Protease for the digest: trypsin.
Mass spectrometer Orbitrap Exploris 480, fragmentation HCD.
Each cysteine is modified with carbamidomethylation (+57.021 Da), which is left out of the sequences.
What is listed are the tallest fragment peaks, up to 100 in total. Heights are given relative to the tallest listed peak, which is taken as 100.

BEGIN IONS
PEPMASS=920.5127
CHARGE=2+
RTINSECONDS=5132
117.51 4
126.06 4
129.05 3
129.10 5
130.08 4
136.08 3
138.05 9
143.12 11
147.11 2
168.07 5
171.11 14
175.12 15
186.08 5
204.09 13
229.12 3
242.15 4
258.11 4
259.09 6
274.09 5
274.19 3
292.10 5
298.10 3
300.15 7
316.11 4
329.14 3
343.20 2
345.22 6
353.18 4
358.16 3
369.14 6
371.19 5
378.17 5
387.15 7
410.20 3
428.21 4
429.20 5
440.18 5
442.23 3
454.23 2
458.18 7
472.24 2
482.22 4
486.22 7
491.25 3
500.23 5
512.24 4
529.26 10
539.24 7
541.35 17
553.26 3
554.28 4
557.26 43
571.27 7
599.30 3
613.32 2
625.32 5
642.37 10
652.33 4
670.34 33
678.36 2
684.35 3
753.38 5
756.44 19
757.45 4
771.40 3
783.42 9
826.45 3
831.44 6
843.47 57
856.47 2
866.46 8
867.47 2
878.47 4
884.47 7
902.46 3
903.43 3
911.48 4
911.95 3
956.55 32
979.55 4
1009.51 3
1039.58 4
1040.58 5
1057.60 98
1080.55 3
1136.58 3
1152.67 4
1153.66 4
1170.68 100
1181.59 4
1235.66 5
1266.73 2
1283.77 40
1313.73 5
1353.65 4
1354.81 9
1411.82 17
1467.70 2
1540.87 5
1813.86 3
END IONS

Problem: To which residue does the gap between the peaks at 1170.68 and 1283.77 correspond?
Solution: Observed 113.09, residue mass 113.08, matched to leucine or isoleucine (L/I).

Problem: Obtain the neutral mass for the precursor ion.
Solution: 1839.011 Da, from (m/z − 1.00728) × 2.

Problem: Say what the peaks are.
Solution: y1 = 175.12; y2 = 274.19; y3 = 345.22; y5 = 541.35; y7 = 756.44; y8 = 843.47; y9 = 956.55; y10 = 1057.60; y11 = 1170.68; y12 = 1283.77; y13 = 1354.81; y14 = 1411.82; y15 = 1540.87; b2 = 171.11; b3 = 300.15; b4 = 429.20; b5 = 486.22; b6 = 557.26; b7 = 670.34; b8 = 783.42; b9 = 884.47; y10-H2O = 1039.58; y10-NH3 = 1040.58; y11-H2O = 1152.67; y11-NH3 = 1153.66; y12-NH3 = 1266.73; b6-H2O = 539.24; b7-H2O = 652.33; b9-H2O = 866.46; b10-H2O = 979.55; a2 = 143.12; a6 = 529.26; internal-VE = 229.12; internal-GAI = 242.15; internal-EGA = 258.11; internal-EE = 259.09; internal-EEG-H2O = 298.10; internal-EEG = 316.11; internal-VEE = 358.16; internal-EGAI = 371.19; internal-EEGA = 387.15

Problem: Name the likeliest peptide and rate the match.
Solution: {"AVEEGAIITLSNTPVAVR": "99%"}

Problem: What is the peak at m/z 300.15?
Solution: The ion b3 gives the peak at m/z 300.15; it corresponds to the first 3 residues (AVE), charge 1+.